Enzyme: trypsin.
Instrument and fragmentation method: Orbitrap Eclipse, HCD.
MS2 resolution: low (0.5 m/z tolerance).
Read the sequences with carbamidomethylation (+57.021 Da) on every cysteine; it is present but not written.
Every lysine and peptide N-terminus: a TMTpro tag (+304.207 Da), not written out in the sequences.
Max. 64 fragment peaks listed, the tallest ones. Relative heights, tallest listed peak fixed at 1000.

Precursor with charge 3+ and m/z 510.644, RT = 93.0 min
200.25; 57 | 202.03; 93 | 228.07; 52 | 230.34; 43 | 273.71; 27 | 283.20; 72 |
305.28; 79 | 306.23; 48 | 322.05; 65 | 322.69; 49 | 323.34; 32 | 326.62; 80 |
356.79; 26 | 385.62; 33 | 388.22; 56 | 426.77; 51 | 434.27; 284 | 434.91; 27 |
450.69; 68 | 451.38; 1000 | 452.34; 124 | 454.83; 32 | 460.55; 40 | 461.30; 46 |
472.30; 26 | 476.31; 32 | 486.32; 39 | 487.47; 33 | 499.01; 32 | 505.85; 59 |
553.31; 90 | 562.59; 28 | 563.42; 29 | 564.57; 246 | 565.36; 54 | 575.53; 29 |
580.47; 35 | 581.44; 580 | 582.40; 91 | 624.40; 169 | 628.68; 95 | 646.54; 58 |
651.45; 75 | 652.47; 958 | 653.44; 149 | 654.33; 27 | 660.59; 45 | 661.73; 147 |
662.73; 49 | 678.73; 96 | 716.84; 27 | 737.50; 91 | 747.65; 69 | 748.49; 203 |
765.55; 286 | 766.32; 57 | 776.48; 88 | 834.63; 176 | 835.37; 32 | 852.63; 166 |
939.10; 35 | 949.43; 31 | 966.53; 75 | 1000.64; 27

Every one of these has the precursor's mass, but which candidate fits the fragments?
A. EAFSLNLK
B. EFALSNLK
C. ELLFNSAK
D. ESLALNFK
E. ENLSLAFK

It is B, EFALSNLK. Totals of matched b and y ions: 8 for A, 11 for B, 4 for C, 3 for D and 5 for E.

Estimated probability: 0.99
Assigned peaks: y1 at 451.38 | y2 at 564.57 | y3 at 678.73 | b1 at 434.27 | b2 at 581.44 | b3 at 652.47 | b5 at 852.63 | b6 at 966.53 | b2-H2O at 563.42 | b5-H2O at 834.63 | a3 at 624.40 | y4 or b4 at 765.55 | y1 isotope at 452.34 | b2 isotope at 582.40 | b3 isotope at 653.44